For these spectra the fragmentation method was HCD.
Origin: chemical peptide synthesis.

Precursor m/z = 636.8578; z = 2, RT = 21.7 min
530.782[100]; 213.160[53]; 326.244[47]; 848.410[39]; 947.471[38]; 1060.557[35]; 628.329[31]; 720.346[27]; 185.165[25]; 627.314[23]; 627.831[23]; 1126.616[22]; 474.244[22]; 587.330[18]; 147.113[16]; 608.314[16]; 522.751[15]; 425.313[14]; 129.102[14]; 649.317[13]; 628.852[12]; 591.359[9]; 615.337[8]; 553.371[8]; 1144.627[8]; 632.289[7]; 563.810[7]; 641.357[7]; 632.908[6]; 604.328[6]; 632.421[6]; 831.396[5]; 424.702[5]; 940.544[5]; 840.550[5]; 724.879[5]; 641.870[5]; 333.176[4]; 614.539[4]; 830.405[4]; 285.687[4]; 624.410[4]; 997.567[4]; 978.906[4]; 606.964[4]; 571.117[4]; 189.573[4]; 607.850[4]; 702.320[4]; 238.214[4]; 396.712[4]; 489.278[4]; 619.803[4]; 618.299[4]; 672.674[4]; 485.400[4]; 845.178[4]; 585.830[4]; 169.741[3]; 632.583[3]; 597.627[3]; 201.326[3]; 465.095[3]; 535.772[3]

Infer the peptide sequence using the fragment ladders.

A neutral mass of 1271.701 Da follows from the precursor at m/z 636.8578 with charge 2+.

In the y series, reading runs from the C-terminus and begins at water plus a proton (19.018):
y1 147.113: +128.095 = K
y? 333.176: +186.063 = a gap, perhaps W, or A + D, or E + G
y? 489.278: +156.102 = R
y? 649.317: +160.039 = C(+57.02)
y? 720.346: +71.029 = A
y? 848.410: +128.064 = Q
y? 947.471: +99.061 = V
y? 1060.557: +113.086 = L/I
End of the y ladder to MH+: 212.15 = a gap, perhaps L/I + V

Series: b; read from: N-terminus; start: a proton (1.007):
b2 213.160: +212.153 = a gap, perhaps L/I + V
b3 326.244: +113.084 = L/I
b4 425.313: +99.069 = V
b5 553.371: +128.058 = Q
b6 624.410: +71.039 = A
b8 940.544: +316.134 = a gap, perhaps C(+57.02) + R
b9 997.567: +57.023 = G
b10 1126.616: +129.049 = E
The gap from the last b ion to the whole peptide (MH+, less water) is 128.08, which corresponds to K

Combined: [212.153]LVQAC[Carbamidomethyl]RGEK. These steps give only the mass of each gap. L stands for leucine or isoleucine, which have the same mass.

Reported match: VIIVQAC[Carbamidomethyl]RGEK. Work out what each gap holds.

The gap of 212.153 is VI, calculated 212.152.
Whole peptide: calculated 1271.702 Da, measured 1271.701.

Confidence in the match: 99%
Peak annotations: 147.113 -> y1 | 333.176 -> y3 | 489.278 -> y4 | 649.317 -> y5 | 720.346 -> y6 | 848.410 -> y7 | 424.702 -> y7 2+ | 947.471 -> y8 | 474.244 -> y8 2+ | 1060.557 -> y9 | 530.782 -> y9 2+ | 587.330 -> y10 2+ | 213.160 -> b2 | 326.244 -> b3 | 425.313 -> b4 | 553.371 -> b5 | 624.410 -> b6 | 940.544 -> b8 | 997.567 -> b9 | 1126.616 -> b10 | 563.810 -> b10 2+ | 129.102 -> y1-H2O | 632.289 -> y5-NH3 | 830.405 -> y7-H2O | 185.165 -> a2